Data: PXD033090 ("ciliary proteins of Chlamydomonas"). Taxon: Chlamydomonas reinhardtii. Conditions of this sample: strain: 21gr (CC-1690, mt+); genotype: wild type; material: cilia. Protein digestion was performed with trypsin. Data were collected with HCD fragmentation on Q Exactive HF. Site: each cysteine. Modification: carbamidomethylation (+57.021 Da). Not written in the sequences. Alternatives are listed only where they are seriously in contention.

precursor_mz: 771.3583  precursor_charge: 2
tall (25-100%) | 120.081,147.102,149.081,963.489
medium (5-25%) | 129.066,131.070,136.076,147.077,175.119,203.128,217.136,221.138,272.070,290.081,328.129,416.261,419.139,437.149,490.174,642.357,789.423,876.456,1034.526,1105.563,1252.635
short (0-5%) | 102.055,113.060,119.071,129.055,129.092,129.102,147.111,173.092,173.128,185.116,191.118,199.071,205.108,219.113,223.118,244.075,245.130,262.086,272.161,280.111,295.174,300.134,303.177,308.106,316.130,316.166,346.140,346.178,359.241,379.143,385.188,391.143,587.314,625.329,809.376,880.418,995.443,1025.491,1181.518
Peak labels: 175.119 y1, 303.177 y2, 416.261 y3, 642.357 y5, 789.423 y6, 876.456 y7, 963.489 y8, 1034.526 y9, 1105.563 y10, 1252.635 y11, 290.081 b2, 437.149 b3, 625.329 y5-NH3, 272.070 b2-H2O, 419.139 b3-H2O, 490.174 b4-H2O, 102.055 a1, 262.086 a2, 191.118 internal-FA-CO, 219.113 internal-FA, 245.130 internal-FP, 280.111 internal-CF-CO, 308.106 internal-CF, 379.143 internal-CFA, 120.081 Imm-F
Possible peptides:
#1 ECFAASSFPELQR | very strong, 99%
Share of listed intensity explained: 47%